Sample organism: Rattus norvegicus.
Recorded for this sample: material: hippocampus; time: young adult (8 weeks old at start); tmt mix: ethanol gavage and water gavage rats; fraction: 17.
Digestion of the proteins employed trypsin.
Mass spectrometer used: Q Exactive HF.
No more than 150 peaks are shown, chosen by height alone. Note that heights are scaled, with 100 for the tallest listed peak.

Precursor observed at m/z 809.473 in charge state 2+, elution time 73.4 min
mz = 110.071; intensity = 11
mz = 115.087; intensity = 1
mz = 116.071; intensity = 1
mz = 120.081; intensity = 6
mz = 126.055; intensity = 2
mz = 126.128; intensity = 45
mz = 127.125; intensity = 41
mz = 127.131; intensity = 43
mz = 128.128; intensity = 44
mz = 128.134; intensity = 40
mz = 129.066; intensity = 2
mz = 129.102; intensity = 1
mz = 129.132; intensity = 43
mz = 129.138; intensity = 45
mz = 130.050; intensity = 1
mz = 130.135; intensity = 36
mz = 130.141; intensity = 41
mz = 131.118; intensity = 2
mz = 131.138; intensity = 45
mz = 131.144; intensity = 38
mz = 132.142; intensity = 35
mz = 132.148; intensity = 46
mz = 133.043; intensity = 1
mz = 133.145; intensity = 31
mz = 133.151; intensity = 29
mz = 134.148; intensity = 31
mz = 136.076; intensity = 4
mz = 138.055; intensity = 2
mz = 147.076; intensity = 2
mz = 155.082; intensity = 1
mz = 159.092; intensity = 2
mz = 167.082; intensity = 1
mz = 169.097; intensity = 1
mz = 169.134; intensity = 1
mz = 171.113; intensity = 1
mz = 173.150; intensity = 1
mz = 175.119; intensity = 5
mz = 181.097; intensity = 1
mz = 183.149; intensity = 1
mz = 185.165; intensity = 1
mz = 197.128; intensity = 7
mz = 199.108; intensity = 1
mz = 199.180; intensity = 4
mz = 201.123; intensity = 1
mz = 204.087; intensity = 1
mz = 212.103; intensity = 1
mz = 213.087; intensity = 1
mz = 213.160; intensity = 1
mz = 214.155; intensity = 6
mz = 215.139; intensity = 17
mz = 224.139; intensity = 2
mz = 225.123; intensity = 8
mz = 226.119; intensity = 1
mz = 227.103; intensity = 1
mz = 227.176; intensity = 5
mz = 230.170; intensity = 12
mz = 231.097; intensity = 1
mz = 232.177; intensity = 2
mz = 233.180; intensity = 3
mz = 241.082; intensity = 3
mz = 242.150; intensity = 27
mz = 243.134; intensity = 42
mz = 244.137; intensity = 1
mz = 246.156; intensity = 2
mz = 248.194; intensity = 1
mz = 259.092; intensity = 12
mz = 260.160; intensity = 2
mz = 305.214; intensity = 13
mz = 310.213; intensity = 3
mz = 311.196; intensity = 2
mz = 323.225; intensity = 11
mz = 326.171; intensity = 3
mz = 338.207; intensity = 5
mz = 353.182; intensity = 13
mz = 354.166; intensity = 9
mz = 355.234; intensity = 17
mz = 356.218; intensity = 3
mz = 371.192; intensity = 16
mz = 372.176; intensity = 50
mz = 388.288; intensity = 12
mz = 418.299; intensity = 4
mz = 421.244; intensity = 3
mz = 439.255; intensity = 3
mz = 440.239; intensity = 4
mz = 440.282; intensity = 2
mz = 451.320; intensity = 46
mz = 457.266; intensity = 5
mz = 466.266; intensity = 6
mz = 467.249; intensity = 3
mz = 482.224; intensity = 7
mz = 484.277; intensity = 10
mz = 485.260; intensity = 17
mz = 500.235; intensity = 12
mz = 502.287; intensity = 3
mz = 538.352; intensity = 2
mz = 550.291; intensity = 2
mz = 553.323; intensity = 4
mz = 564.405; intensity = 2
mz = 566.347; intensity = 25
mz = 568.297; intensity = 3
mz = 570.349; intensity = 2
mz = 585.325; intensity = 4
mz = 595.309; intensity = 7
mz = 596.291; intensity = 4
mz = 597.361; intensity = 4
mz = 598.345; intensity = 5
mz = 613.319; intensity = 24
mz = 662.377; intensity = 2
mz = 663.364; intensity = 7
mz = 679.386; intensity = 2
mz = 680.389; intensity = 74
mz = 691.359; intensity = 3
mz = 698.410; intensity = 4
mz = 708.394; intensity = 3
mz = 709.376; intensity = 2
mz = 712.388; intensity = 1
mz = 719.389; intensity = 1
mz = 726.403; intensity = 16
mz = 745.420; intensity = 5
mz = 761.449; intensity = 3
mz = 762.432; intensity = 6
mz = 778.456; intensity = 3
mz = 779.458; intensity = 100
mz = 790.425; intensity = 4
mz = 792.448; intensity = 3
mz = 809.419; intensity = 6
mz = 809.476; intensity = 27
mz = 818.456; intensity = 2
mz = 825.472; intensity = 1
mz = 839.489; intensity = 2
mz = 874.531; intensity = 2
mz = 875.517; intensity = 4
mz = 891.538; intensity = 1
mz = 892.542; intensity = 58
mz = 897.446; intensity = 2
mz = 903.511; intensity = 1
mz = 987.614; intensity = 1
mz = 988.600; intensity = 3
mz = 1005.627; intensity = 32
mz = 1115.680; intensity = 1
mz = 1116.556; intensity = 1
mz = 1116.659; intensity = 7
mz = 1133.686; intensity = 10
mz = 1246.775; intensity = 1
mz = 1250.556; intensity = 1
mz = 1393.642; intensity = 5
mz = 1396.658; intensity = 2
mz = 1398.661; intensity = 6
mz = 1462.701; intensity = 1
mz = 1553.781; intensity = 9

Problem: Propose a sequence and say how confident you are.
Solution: IEELQLIVNDK(tmtpro), probability 99%

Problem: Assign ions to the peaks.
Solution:
tag reporter: 126.128
tag reporter: 127.125
tag reporter: 127.131
tag reporter: 128.128
tag reporter: 128.134
tag reporter: 129.132
tag reporter: 129.138
tag reporter: 130.135
tag reporter: 130.141
tag reporter: 131.138
tag reporter: 131.144
tag reporter: 132.142
tag reporter: 132.148
tag reporter: 133.145
tag reporter: 133.151
tag reporter: 134.148
int IV-28: 185.165
int LI-28: 199.180
int IV: 213.160
int LQ-28: 214.155
a2: 215.139
b2-18: 225.123
int LI: 227.176
int EE-28: 231.097
int EE-18: 241.082
int LQ: 242.150
b2: 243.134
b2 isotope: 244.137
int EE: 259.092
tag ion: 305.214
int ELQ-18: 353.182
b3-18: 354.166
int LQL: 355.234
int ELQ: 371.192
b3: 372.176
y1: 451.320
a4: 457.266
b4-18: 467.249
int ELQL: 484.277
b4: 485.260
int EELQ: 500.235
y2: 566.347
a5: 585.325
b5-18: 595.309
b5-17: 596.291
b5: 613.319
y3-18: 662.377
y3-17: 663.364
y3: 680.389
a6: 698.410
b6-18: 708.394
b6-17: 709.376
b6: 726.403
y4-18: 761.449
y4-17: 762.432
y4: 779.458
precursor^2: 809.476
b7: 839.489
y5-18: 874.531
y5-17: 875.517
y5: 892.542
y6-18: 987.614
y6-17: 988.600
y6: 1005.627
y7-18: 1115.680
y7-17: 1116.659
y7: 1133.686
y8: 1246.775

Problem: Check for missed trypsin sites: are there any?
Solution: None.

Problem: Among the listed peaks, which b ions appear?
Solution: b2, b3, b4, b5, b6 and b7.